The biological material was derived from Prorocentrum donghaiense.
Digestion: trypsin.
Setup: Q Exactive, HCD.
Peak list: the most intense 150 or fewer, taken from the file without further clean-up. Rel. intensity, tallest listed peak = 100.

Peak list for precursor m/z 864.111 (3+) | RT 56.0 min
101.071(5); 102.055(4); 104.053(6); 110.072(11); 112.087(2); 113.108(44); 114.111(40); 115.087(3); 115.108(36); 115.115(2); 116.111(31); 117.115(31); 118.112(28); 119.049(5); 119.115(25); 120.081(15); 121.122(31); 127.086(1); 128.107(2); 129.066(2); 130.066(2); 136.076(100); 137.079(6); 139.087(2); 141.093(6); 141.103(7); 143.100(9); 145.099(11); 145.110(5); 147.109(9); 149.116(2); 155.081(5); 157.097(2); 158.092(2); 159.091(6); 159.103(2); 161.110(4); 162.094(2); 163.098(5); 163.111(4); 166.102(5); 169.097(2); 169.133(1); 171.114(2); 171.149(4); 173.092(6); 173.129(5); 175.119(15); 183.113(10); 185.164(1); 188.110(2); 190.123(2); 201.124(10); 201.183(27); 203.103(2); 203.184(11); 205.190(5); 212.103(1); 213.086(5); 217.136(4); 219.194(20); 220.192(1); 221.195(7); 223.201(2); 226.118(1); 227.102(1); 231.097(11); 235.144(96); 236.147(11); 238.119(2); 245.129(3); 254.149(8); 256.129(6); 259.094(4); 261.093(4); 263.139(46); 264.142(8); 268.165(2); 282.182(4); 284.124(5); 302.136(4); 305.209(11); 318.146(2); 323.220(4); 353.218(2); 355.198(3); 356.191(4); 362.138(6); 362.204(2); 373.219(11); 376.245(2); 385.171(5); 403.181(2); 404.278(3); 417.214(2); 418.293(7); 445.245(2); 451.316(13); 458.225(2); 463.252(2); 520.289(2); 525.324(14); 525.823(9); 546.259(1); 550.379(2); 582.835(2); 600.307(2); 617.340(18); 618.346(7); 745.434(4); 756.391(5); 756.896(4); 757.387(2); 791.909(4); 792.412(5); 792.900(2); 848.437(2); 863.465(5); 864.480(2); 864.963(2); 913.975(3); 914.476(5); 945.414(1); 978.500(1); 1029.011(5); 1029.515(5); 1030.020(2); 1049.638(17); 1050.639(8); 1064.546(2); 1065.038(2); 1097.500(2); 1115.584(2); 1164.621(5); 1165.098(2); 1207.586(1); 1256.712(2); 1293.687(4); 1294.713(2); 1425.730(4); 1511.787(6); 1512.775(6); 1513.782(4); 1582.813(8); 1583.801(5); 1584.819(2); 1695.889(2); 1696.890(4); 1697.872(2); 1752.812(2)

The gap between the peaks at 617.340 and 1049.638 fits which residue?
Here the gap is 432.298, a match for lysine (K) with an iTRAQ 8-plex tag with its residue mass of 432.300.

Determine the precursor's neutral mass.
2589.311 Da. Working: subtract the proton mass 1.00728 from the m/z, then multiply by 3.

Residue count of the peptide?
The peptide has 20 residues.

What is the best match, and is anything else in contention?
YVVTATEMLASMEDK(+304.21)PFPTR, probability 99%

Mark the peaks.
136.076 → Y immonium
235.144 → a2
263.139 → b2
113.108 → reporter ion
114.111 → reporter ion
115.108 → reporter ion
121.122 → reporter ion
116.111 → reporter ion
117.115 → reporter ion
118.112 → reporter ion
119.115 → reporter ion
617.340 → y5
1049.638 → y6
175.119 → y1
525.324 → y6^2
373.219 → y3
236.147 → a2 iso1
231.097 → int(TE)
183.113 → int(VT-H2O)
201.124 → int(VT)
525.823 → y6^2 iso1
1582.813 → y11
264.142 → b2 iso1
1050.639 → y6 iso1
618.346 → y5 iso1
362.138 → int(TEM)
173.092 → int(TA)
137.079 → Y immonium iso1
1511.787 → y10
104.053 → M immonium
756.391 → y10^2
213.086 → int(TE-H2O)
155.081 → int(TA-H2O)
792.412 → y11^2 iso1
284.124 → int(ATE-H2O)
173.129 → int(VT-CO)
1029.515 → y15^2 iso1
914.476 → y13^2 iso1
1029.011 → y15^2
756.896 → y10^2 iso1
791.909 → y11^2
1293.687 → y8
356.191 → y3-NH3
102.055 → E immonium
302.136 → int(ATE)
913.975 → y13^2
245.129 → b2-H2O
403.181 → int(TATE)
445.245 → b4-H2O
158.092 → y1-NH3
362.204 → b3
600.307 → y5-NH3
115.115 → reporter ion
203.103 → int(TE-CO)
582.835 → y7^2
463.252 → b4
1064.546 → y16^2
520.289 → y4
1695.889 → y12
112.087 → R-NH3 immonium
1030.020 → y15^2 iso2
978.500 → y14^2